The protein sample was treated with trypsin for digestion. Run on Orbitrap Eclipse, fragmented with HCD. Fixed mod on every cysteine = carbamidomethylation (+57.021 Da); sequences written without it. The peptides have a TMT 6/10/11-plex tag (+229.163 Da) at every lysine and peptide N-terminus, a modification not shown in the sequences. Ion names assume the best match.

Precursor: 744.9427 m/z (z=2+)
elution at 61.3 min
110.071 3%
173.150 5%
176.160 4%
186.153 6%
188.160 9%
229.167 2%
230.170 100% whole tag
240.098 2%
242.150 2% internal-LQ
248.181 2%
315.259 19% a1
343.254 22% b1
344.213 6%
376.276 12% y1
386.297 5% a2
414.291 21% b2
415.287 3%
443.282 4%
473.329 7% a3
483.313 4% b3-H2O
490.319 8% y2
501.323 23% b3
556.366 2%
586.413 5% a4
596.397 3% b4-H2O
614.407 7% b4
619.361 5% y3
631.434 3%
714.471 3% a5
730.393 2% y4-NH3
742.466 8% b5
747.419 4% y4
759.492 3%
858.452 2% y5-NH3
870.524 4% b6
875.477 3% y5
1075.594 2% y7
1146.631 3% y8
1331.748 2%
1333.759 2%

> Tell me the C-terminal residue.
Lysine, i.e. K.

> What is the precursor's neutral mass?
1487.871 Da [(m/z − 1.00728) × 2].

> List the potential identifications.
LASLQQENK
Assignment confidence: 0.99